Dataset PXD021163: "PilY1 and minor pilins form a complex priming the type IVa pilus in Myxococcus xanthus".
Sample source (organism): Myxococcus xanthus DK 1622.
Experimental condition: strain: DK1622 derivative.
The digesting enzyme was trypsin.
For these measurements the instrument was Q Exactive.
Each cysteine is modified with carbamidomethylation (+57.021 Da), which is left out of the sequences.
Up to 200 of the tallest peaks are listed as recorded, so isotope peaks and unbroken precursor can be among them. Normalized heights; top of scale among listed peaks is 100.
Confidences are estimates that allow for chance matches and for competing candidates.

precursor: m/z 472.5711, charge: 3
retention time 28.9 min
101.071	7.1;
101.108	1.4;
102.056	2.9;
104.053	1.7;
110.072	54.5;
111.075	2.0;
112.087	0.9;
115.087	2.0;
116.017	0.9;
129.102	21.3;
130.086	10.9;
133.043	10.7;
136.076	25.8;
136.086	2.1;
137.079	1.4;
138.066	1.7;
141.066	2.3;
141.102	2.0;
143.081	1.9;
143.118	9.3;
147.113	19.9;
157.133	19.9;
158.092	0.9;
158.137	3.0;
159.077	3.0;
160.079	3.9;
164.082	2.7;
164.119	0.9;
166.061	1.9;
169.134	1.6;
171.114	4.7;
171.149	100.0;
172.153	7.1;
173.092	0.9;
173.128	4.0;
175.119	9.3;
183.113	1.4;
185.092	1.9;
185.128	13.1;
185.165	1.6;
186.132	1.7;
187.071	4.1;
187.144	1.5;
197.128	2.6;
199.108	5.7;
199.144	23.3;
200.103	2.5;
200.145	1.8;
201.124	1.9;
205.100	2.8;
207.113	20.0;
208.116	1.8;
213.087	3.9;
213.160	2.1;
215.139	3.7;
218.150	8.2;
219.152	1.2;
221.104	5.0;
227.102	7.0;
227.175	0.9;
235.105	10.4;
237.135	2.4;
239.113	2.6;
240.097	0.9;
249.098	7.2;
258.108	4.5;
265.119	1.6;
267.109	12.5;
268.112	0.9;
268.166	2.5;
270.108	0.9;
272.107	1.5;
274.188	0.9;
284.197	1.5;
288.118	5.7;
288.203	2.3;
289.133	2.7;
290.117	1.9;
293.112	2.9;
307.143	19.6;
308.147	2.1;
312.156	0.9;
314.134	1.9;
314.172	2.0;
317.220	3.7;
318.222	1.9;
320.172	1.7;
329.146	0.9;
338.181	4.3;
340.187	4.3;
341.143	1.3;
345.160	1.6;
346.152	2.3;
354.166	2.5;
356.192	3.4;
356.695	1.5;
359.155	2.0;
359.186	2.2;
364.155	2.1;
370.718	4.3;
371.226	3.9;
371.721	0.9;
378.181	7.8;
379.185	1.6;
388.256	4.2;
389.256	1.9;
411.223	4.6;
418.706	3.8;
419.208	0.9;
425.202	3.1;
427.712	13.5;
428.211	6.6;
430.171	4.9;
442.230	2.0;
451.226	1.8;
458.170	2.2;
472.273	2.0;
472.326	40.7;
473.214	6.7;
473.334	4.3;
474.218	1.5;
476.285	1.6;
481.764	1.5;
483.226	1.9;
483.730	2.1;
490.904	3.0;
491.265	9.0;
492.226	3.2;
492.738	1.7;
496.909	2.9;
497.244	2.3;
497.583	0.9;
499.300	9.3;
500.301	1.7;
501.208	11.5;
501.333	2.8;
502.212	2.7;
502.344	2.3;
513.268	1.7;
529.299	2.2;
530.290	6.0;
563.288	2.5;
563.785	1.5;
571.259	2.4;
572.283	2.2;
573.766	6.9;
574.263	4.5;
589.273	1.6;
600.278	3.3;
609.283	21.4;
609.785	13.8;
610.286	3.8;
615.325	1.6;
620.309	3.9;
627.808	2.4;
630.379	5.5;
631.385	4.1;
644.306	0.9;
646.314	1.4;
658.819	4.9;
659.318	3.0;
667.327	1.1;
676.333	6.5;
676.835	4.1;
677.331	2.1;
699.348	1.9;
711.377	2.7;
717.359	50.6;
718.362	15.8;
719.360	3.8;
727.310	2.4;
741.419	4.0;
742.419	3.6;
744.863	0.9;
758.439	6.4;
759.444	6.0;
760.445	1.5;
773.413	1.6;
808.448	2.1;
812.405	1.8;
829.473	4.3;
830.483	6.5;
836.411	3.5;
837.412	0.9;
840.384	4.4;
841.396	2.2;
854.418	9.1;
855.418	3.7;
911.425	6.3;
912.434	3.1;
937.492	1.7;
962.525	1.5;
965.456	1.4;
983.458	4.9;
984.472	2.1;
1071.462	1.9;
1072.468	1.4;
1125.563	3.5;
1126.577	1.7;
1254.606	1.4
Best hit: VVAYEHPELACK (high)
PTMs: only the fixed ones; Theoretical neutral mass: 1414.6915 Da; Bond coverage: 11 of 11; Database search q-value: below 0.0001; Source protein: Polyketide synthase type I (MXAN_4300, Q1D4E8); Location: 980-991
Fragment matches: [(147.113, "y(1)"), (307.143, "y(2)"), (378.181, "y(3)"), (491.265, "y(4)"), (620.309, "y(5)"), (717.359, "y(6)"), (359.186, "y(6)^2"), (854.418, "y(7)"), (427.712, "y(7)^2"), (983.458, "y(8)"), (573.766, "y(9)^2"), (609.283, "y(10)^2"), (658.819, "y(11)^2"), (199.144, "b(2)"), (699.348, "b(6)"), (129.102, "y(1)-18"), (130.086, "y(1)-17"), (289.133, "y(2)-18"), (290.117, "y(2)-17"), (836.411, "y(7)-18"), (418.706, "y(7)-18^2"), (965.456, "y(8)-18"), (483.226, "y(8)-18^2"), (600.278, "y(10)-18^2"), (171.149, "a(2)"), (143.118, "int VA-28"), (171.114, "int VA"), (199.108, "int PE-28"), (207.113, "int AY-28"), (227.102, "int PE"), (235.105, "int AY"), (239.113, "int EH-28"), (249.098, "int EH-18"), (265.119, "int YE-28"), (267.109, "int EH"), (293.112, "int YE"), (314.172, "int ELA"), (340.187, "int PEL"), (345.160, "int LAC"), (411.223, "int PELA"), (430.171, "int YEH"), (501.208, "int AYEH"), (101.108, "imm K"), (102.056, "imm E"), (110.072, "imm H"), (133.043, "imm C(cam)"), (136.076, "imm Y"), (111.075, "imm H 13C"), (137.079, "imm Y 13C"), (172.153, "a(2) 13C"), (200.145, "b(2) 13C"), (208.116, "int AY-28 13C"), (268.112, "int EH 13C"), (308.147, "y(2) 13C"), (379.185, "y(3) 13C"), (419.208, "y(7)-18^2 13C"), (428.211, "y(7)^2 13C"), (483.730, "y(8)-18^2 13C"), (502.212, "int AYEH 13C"), (574.263, "y(9)^2 13C"), (609.785, "y(10)^2 13C"), (610.286, "y(10)^2 13C2"), (659.318, "y(11)^2 13C"), (718.362, "y(6) 13C"), (719.360, "y(6) 13C2"), (837.412, "y(7)-18 13C"), (855.418, "y(7) 13C")]
Another precursor seems to contribute: LAQELAVAK, charge 2, m/z 471.78; its peaks: b(2) 185.128, y(2) 218.150, y(3) 317.220, y(4) 388.256, b(4) 442.230, y(6) 630.379, y(7) 758.439, y(8) 829.473